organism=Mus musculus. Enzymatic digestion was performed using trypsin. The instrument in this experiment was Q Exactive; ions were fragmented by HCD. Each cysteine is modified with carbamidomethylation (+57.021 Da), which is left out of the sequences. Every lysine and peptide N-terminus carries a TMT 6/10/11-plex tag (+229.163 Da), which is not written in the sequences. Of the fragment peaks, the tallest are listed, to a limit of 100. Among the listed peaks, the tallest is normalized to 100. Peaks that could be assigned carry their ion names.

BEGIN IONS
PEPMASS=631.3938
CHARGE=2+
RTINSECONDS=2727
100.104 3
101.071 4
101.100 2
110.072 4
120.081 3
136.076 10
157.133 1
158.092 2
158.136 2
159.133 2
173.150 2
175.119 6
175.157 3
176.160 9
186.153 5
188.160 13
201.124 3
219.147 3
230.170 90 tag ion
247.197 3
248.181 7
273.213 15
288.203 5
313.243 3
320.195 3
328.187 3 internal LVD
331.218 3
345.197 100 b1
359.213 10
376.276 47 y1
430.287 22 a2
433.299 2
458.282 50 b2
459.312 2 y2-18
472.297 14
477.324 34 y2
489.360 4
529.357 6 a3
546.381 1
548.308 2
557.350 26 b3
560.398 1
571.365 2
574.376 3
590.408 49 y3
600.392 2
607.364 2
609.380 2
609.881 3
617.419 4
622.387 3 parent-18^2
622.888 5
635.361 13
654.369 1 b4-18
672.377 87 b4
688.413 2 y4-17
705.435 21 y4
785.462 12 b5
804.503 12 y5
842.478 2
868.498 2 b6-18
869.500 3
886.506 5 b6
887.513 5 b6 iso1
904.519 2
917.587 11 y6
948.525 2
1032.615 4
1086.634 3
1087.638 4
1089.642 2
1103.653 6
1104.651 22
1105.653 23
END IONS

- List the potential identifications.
  1. DLVDITK | 0.99

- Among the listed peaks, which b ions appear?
  b1, b2, b3, b4, b5 and b6.

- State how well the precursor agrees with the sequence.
  Compared with the calculated m/z (631.3920), the error amounts to +2.8 ppm.